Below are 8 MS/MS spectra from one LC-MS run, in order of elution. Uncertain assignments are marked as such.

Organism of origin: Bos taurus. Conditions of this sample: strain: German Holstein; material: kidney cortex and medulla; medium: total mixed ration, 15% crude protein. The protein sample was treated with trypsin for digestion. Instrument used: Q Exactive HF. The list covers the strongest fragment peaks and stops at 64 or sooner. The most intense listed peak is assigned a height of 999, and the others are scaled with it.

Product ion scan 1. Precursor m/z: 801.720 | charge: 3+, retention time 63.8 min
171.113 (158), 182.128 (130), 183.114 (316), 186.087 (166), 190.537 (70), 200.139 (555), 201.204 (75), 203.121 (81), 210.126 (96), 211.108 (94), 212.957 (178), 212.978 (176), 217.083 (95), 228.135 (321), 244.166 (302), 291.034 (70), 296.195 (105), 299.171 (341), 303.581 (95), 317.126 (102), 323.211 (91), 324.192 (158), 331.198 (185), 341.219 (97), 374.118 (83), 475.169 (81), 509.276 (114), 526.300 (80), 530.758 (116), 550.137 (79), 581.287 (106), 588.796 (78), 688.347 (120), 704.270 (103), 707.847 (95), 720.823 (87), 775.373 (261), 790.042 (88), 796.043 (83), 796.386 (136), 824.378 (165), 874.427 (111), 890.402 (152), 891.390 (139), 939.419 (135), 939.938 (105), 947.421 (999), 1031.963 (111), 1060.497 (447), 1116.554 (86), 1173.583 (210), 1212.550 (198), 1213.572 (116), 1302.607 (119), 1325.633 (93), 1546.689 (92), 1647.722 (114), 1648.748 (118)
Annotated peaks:
y2 +PK 244.166
y3 +S 331.198
y5 +SY 581.287
y7 +GH 775.373
y8 +D 890.402
y9 +G 947.421
y10 +L 1060.497
y10++ 530.758
y11 +L 1173.583
y12 +E 1302.607
y14 +DE 1546.689
y15 +T 1647.722
y15++ 824.378
y17++ +MV 939.419
y19++ +GQ 1031.963
b2 +QV 228.135
b3 +L 341.219
b5 +GQ 526.300
b2-H2O 210.126
b2-NH3 211.108
b3-H2O 323.211
b3-NH3 324.192
b5-NH3 509.276
b11-H2O 1212.550
b12-H2O 1325.633
a2 200.139
precursor-NH3+++ 796.043
internal-LG 171.113
internal-GQ 186.087
internal-TD 217.083
internal-LGQ 299.171
internal-GQM 317.126
internal-DEE 374.118
internal-TDEE 475.169
Candidate sequences:
  QVLGQMVTDEELLGDGHSYSPK - favoured

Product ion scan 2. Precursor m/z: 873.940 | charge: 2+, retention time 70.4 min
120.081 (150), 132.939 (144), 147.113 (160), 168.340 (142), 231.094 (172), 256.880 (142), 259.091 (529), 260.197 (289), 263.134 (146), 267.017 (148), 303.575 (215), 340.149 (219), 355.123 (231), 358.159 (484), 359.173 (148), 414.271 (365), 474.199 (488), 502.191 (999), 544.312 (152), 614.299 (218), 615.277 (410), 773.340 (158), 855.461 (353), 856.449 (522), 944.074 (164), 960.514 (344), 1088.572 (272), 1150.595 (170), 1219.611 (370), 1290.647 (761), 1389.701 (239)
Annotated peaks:
y1 +K 147.113
y2 +L 260.197
y4 +GP 414.271
y8 960.514
y9 +Q 1088.572
y10 +M 1219.611
y11 +A 1290.647
y12 +V 1389.701
b2 +EE 259.091
b3 +V 358.159
y7-NH3 856.449
b3-H2O 340.149
a2 231.094
Candidate sequences:
  EEVVAMQSW[+31.9898]LQGPLK - probable
Order not shown by the fragments: S8-Q11, G12-P13

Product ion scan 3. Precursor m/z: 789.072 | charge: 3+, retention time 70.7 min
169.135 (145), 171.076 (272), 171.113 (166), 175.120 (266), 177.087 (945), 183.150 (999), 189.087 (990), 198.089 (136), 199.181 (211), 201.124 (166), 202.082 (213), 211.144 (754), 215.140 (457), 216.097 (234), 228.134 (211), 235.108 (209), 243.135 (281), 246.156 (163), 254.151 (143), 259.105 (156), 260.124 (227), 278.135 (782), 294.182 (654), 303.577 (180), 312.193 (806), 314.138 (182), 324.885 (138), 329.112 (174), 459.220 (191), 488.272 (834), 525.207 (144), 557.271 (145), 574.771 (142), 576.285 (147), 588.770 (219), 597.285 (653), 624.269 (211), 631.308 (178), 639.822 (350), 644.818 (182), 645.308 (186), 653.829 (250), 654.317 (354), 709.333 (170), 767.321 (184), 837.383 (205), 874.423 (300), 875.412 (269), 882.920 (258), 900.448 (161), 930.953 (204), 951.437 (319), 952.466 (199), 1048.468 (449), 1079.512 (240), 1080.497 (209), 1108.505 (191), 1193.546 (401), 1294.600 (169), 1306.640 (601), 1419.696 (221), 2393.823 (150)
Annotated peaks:
y2 +SA 177.087
y3 +T 278.135
y5 +PI 488.272
b2 +LE 243.135
b9 951.437
b10 +Q 1079.512
b11 +N 1193.546
b11++ 597.285
b12 +I 1306.640
b12++ 653.829
b13 +L 1419.696
b17++ 882.920
y3-H2O 260.124
b11-NH3++ 588.770
b12-H2O++ 644.818
b12-NH3++ 645.308
b17-NH3++ 874.423
b18-NH3++ 930.953
a2 215.140
internal-NSG 259.105
internal-PIT-H2O 294.182
internal-PIT 312.193
Candidate sequences:
  LEGTNVHEAQNILSNSGLPITSA - probable
Specificity: one end was not made by the enzyme | Order not shown by the fragments: L1-E2, G3-A9, S14-G17, P19-I20, S22-A23

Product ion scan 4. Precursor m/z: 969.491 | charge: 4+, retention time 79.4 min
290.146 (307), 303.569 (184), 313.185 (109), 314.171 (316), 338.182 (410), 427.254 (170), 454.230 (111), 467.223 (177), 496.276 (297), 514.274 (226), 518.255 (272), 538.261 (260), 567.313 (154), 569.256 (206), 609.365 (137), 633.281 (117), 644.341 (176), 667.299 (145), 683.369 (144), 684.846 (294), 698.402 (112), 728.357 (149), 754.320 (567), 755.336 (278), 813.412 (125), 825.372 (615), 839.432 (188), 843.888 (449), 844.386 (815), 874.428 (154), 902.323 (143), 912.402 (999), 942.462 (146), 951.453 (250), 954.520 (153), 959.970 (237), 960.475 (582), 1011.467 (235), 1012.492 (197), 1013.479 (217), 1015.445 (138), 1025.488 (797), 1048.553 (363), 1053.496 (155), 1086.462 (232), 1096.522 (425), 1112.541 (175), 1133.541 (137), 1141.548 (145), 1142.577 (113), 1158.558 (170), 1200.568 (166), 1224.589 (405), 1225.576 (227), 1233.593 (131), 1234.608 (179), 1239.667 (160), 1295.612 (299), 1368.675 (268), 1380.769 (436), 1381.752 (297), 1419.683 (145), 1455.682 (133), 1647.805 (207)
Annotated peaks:
y2 +YR 338.182
y3 +E 467.223
y4 +A 538.261
y5 +E 667.299
y7 +AS 825.372
y8 +S 912.402
y9 +L 1025.488
y10 +A 1096.522
y11 +Q 1224.589
y12 +A 1295.612
b3 +ALE 314.171
b4 +L 427.254
b7 +SLA 698.402
b13 1380.769
b21++ 1141.548
b5-H2O 496.276
b6-H2O 609.365
internal-LAQ 313.185
Candidate sequences:
  ALELSLAETKPQVPSSQEEEDLALAQALSASEAEYR picked at isotope +1 - probable
Protein match: ZFAND2B protein (ZFAND2B, A6H743) | Species: Bos taurus | Order not shown by the fragments: A1-E3, S5-A7, E8-V13, P14-D21, L22-L24, A30-S31, Y35-R36

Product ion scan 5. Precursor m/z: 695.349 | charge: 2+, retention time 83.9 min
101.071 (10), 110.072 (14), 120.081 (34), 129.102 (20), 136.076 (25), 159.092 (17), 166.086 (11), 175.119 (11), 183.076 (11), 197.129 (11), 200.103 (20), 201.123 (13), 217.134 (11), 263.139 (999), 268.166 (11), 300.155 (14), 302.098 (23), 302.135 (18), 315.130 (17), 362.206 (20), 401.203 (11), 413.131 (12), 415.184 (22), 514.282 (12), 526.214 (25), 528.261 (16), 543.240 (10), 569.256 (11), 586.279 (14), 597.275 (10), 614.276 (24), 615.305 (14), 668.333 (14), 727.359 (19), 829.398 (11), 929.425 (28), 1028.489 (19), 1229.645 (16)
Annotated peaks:
y1 +F 166.086
y2 +P 263.139
y3 +V 362.206
b2 +AQ 200.103
b3 +D 315.130
b6 +EGL 614.276
b7 +L 727.359
b9 +SD 929.425
b10 +V 1028.489
b2-NH3 183.076
a6 586.279
internal-VP 197.129
internal-LS 201.123
internal-EGL 300.155
internal-DEG 302.098
internal-SDV 302.135
internal-SDVV 401.203
internal-DEGL 415.184
immonium Q 101.071
immonium F 120.081
Candidate sequences:
  AQDEGLLSDVVPF - secure
Protein match: Trifunctional enzyme subunit beta, mitochondrial (HADHB, O46629) | Species: Bos taurus | Specificity: one end was not made by the enzyme | Order not shown by the fragments: A1-Q2, E4-L6, S8-D9

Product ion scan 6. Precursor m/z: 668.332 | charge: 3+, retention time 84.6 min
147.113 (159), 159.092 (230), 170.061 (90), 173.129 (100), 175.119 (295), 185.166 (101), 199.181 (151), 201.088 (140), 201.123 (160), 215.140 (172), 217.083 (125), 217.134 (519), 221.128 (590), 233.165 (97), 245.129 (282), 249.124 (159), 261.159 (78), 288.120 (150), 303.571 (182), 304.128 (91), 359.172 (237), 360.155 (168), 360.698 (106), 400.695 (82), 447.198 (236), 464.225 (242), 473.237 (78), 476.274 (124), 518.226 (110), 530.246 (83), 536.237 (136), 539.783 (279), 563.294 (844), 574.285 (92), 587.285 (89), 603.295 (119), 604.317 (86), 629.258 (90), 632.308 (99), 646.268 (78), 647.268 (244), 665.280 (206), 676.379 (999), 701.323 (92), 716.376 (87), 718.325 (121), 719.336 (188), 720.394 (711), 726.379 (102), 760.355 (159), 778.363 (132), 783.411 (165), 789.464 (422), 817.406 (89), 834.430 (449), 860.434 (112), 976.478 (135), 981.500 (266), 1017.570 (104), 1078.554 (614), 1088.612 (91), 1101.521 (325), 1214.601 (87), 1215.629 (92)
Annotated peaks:
y1 +K 147.113
y4 +DLT 476.274
y6 +PF 720.394
y6++ 360.698
y7 +N 834.430
y8 +F 981.500
y9 +P 1078.554
y9++ 539.783
b2 +TF 249.124
b5 +SEA 536.237
b6 +E 665.280
b7 +I 778.363
y7-NH3 817.406
y10-H2O++ 604.317
b5-H2O 518.226
b6-H2O 647.268
b7-H2O 760.355
a2 221.128
internal-SEA 288.120
internal-PFN 359.172
internal-PFD 360.155
internal-PFDL 473.237
internal-PFDLT 574.285
internal-PFNPF 603.295
internal-PFNPFD 718.325
Candidate sequences:
  TFSEAEIFPFNPFDLTK - secure
Protein match: Catalase (CAT, P00432) | Species: Bos taurus | Specificity: one end was not made by the enzyme | Order not shown by the fragments: T1-F2, S3-A5, P12-F13, D14-T16

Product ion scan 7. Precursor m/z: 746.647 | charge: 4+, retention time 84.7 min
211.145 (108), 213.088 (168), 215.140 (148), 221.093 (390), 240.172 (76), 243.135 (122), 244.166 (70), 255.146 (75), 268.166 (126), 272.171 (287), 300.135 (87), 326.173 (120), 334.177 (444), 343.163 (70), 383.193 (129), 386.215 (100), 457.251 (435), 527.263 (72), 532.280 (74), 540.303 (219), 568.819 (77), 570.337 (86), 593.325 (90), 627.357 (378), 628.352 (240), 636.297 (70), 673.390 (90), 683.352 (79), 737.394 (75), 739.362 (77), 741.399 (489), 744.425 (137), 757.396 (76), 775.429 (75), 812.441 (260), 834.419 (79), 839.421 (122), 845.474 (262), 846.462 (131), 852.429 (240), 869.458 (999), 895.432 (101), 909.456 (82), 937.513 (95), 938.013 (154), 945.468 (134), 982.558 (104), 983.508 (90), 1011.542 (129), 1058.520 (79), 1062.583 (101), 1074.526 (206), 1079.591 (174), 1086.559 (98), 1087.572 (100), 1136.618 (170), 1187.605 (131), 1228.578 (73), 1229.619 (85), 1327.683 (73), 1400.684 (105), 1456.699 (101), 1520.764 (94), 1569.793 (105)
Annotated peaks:
y2 +PR 272.171
y3 +N 386.215
y4 +A 457.251
y5 +L 570.337
y6 +G 627.357
y7 +N 741.399
y8 +A 812.441
y9 +G 869.458
y10 +I 982.558
y11 +P 1079.591
y11++ 540.303
y12 +G 1136.618
y12++ 568.819
b2 +GY 221.093
b3 +I 334.177
b13 1520.764
y2-NH3 255.146
y9-NH3 852.429
y11-NH3 1062.583
internal-LP 211.145
internal-PD 213.088
internal-LE-CO 215.140
internal-LE 243.135
internal-LGP 268.166
internal-LPD 326.173
internal-PDLG 383.193
internal-HFEL 527.263
Candidate sequences:
  GYILEVYGVHFELPDLGPIGANGLANPR picked at isotope +2 - secure
Protein match: Homogentisate 1,2-dioxygenase (HGD, A0A3Q1N7G4) | Species: Bos taurus | Order not shown by the fragments: G1-Y2, L4-L13, P14-L16, P27-R28

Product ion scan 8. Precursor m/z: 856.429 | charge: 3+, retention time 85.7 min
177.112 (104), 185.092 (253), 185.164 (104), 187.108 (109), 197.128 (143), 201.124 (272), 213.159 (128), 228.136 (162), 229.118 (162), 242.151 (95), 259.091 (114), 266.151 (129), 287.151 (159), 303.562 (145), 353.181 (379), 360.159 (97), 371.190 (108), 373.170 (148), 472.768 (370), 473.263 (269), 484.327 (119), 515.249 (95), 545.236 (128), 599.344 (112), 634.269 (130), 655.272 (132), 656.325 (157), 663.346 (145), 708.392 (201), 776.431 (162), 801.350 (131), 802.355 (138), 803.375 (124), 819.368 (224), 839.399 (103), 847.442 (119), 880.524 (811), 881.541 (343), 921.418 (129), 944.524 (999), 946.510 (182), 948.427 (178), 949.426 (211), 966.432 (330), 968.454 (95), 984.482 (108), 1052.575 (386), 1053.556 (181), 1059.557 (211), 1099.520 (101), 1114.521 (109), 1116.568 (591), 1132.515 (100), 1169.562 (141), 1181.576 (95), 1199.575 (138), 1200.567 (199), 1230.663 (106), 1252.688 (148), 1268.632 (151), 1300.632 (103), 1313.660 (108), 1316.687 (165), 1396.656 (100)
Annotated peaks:
y5 663.346
y6 +L 776.431
y8 +PA 944.524
y8++ 472.768
y9 +D 1059.557
y10 +G 1116.568
y12 +SL 1316.687
y13++ +V 708.392
b6 819.368
b7 +F 966.432
y4-CH4SO 484.327
y4-NH3++ 266.151
y8-CH4SO 880.524
y10-CH4SO 1052.575
y12-CH4SO 1252.688
b5-NH3 655.272
b6-H2O 801.350
b6-NH3 802.355
b7-H2O 948.427
b7-NH3 949.426
b9-H2O 1132.515
a2 287.151
internal-PSVS 371.190
internal-SLGD 373.170
Candidate sequences:
  QWVEEFFPSVSLGDPALDM[+15.9949]LLR picked at isotope +2 - probable
Protein match: Lipase maturation factor 2 (LMF2, A1L504) | Species: Bos taurus | Order not shown by the fragments: Q1-F6, P8-S9, S11-L12, P15-A16, D18-R22